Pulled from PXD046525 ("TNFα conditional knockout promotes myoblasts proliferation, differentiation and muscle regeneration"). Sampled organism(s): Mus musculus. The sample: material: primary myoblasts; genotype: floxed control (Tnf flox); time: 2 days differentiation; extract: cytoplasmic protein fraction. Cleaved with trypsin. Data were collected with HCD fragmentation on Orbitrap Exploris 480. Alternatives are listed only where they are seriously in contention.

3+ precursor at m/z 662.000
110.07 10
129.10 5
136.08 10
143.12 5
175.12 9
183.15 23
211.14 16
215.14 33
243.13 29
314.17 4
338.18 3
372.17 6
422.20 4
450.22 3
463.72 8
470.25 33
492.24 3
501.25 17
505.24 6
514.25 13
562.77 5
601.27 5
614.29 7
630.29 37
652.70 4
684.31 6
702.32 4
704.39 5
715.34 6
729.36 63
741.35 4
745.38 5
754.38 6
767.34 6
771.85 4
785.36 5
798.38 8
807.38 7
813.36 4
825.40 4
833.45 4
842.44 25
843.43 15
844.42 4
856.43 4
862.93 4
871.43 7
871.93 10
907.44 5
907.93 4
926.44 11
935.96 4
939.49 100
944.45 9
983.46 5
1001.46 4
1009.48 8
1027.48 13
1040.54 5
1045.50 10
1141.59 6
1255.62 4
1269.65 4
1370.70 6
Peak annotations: 175.12: y1 +R, 338.18: y2 +Y, 501.25: y3 +Y, 630.29: y4 +E, 729.36: y5 +V, 842.44: y6 +L, 939.49: y7 +P, 470.25: y7^2, 1040.54: y8 +T, 1141.59: y9 +T, 1269.65: y10 +Q, 1370.70: y11 +T, 754.38: y12^2 +H, 871.43: y14^2 +AY, 935.96: y15^2 +E, 243.13: b2 +LE, 314.17: b3 +A, 614.29: b5 +YH, 715.34: b6 +T, 422.20: b7^2 +Q, 944.45: b8 +T, 1045.50: b9 +T, 745.38: y12-18^2, 825.40: b7-18, 926.44: b8-18, 463.72: b8-18^2, 1027.48: b9-18, 514.25: b9-18^2, 562.77: b10-18^2, 215.14: a2, 183.15: int. PL-28, 211.14: int. PL, 372.17: int. AYH, 110.07: H immonium, 136.08: Y immonium, 871.93: y14^2+i
Putative peptide: LEAYHTQTTPLVEYYR, 99%
Chemical formula: C91H134N22O28
Theoretical neutral mass: 1982.9738 Da
Share of listed intensity explained: 79%
Cleavages seen: 15 of 15
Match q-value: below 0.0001
Source protein: Adenylate kinase 2, mitochondrial (Ak2, Q9WTP6)
Residues: 187-202
Residues the ladder does not order: none